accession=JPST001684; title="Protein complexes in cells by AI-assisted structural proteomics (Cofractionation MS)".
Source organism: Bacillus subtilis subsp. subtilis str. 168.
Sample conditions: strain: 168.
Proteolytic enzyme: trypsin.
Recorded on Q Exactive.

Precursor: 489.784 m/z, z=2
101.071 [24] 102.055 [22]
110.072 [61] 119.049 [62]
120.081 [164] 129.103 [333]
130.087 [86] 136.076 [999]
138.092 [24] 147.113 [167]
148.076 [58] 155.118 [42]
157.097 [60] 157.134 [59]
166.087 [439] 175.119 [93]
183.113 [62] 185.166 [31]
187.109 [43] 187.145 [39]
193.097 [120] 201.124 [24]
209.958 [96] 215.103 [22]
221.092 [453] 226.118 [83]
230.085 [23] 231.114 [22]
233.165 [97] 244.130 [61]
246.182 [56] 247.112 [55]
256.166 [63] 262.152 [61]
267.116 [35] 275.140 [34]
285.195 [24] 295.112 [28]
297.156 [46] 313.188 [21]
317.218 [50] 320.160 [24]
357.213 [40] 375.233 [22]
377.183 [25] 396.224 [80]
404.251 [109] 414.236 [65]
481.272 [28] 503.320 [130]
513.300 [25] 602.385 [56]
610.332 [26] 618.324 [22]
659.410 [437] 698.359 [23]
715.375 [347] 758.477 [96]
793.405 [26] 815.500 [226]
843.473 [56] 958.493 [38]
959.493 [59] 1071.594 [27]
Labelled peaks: 129.103 is y1-H2O+; 130.087 is y1-NH3+; 136.076 is imm(Y); 147.113 is y1+; 157.097 is internal-GV; 187.109 is internal-VS; 193.097 is a2+; 221.092 is b2+; 246.182 is y2+; 256.166 is internal-VGV; 313.188 is internal-GVGV; 317.218 is y3+; 320.160 is b3+; 357.213 is internal-VVSA; 377.183 is b4+; 404.251 is y4+; 481.272 is precursor-NH3++; 503.320 is y5+; 602.385 is y6+; 659.410 is y7+; 715.375 is b8-H2O+; 758.477 is y8+; 815.500 is y9+
Candidates, best first:
1. YGVGVVSAVK (high, 99%)
Modified residues: none
Theoretical neutral mass: 977.5546 Da
Explained intensity: 63%
Bond coverage: 9 of 9
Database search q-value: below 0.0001
Protein match: Uncharacterized protein YbfG (ybfG, O31447)
Residues: 245-254
Observed mass: 977.553 Da